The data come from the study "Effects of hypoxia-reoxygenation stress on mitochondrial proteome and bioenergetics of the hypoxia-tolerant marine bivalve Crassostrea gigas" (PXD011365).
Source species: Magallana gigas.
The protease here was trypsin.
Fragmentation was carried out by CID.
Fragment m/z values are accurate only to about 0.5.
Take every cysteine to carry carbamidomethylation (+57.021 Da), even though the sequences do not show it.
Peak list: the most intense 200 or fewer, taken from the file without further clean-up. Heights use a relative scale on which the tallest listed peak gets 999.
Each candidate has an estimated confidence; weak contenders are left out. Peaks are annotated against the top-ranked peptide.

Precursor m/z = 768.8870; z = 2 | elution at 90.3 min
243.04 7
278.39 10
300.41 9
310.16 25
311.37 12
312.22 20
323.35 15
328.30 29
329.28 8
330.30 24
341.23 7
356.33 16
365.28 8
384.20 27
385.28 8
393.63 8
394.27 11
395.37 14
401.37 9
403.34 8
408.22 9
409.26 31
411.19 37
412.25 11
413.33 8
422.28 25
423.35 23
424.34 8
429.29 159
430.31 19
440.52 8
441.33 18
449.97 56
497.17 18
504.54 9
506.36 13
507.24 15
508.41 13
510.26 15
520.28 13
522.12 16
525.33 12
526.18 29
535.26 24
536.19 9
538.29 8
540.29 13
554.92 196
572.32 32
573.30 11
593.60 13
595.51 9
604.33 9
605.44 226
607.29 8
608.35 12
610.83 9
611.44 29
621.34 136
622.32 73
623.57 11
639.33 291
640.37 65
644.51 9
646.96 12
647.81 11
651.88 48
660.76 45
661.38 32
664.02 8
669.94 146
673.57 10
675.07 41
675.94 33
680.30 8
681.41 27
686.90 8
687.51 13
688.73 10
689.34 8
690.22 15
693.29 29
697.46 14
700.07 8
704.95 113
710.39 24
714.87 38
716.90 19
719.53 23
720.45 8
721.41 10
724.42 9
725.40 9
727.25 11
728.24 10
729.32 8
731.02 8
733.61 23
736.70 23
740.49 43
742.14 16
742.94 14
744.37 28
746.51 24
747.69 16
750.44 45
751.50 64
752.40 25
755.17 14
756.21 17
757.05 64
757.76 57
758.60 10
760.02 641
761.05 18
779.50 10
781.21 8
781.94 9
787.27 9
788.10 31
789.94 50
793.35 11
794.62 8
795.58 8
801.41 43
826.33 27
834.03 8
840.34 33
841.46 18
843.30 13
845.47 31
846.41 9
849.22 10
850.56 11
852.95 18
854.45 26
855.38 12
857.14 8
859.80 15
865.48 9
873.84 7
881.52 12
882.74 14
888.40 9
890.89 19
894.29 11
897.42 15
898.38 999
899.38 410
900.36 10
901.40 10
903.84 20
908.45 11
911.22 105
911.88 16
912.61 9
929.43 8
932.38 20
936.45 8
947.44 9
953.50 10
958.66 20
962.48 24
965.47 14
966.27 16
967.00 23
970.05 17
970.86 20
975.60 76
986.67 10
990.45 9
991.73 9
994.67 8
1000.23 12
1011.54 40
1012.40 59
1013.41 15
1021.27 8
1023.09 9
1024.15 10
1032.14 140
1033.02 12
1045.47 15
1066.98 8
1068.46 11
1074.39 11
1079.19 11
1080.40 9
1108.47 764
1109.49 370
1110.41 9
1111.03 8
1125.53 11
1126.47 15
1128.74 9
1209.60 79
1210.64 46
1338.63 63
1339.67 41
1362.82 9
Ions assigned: 898.38 [y8] | 1108.47 [y10] | 760.02 [prec-H2O^2] | 899.38 [y8 M+1] | 1109.49 [y10 M+1] | 639.33 [b6] | 605.44 [y11^2] | 554.92 [y10^2] | 429.29 [b4] | 669.94 [y12^2] | 621.34 [b6-H2O] | 1209.60 [y11] | 640.37 [b6 M+1] | 1338.63 [y12] | 1210.64 [y11 M+1] | 801.41 [y7] | 1339.67 [y12 M+1] | 1011.54 [y9] | 411.19 [b4-H2O] | 572.32 [y4] | 409.26 [y3] | 611.44 [a6] | 328.30 [b3] | 526.18 [b5] | 744.37 [y6] | 310.16 [b3-H2O] | 430.31 [b4 M+1] | 573.30 [y4 M+1] | 412.25 [b4-H2O M+1]
Hits:
#1 VVETPLPGGDYSFR, 99%
Modifications: none | Calculated mass: 1535.7620 Da | Share of listed intensity explained: 61% | Bond coverage: 9 of 13 | Residues the ladder does not order: G9-D10, S12-R14